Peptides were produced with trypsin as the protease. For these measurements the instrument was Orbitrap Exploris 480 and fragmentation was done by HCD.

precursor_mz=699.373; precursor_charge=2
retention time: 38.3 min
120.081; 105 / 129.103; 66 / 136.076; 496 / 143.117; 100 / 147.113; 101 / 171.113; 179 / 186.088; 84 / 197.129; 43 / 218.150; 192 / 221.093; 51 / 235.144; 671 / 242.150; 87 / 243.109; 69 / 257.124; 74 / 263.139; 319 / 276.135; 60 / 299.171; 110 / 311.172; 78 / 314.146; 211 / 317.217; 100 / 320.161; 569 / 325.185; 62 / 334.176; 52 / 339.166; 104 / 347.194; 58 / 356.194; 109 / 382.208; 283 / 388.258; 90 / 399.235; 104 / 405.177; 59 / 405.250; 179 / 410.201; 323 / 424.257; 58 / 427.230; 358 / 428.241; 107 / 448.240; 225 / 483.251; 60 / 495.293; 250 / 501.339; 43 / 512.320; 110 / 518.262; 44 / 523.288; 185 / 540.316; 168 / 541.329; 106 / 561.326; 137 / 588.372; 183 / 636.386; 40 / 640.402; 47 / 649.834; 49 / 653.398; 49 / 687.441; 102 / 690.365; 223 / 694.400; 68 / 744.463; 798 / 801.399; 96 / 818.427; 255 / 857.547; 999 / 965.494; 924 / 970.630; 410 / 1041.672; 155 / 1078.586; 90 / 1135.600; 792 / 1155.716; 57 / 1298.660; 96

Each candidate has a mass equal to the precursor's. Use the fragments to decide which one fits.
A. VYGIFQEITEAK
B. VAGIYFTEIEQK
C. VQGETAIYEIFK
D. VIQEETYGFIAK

VYGIFQEITEAK, option A. Per candidate, the matched b and y ions number 15 for A, 4 for B, 3 for C and 4 for D.

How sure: 0.99
Matched peaks:
mz,ion
120.081,Imm-F
129.103,y1-H2O
136.076,Imm-Y
147.113,y1
218.150,y2
221.093,YG internal
235.144,a2
263.139,b2
276.135,FQ internal
320.161,b3
334.176,YGI internal
347.194,y3
405.177,FQE internal
448.240,y4
483.251,y8^2
518.262,IFQE internal
561.326,y5
649.834,y11^2
690.365,y6
801.399,y7-NH3
818.427,y7
965.494,y8
1078.586,y9
1135.600,y10
1298.660,y11
Probable second peptide in the scan: LGANAILGVSLAVAK (2+, m/z 698.93): b2 171.113, b3 242.150, y3 317.217, b4 356.194, y4 388.258, b5 427.230, y5 501.339, b6 540.316, y6 588.372, b7 653.398, y7 687.441, y8 744.463, y9 857.547, y10 970.630, y11 1041.672, y12 1155.716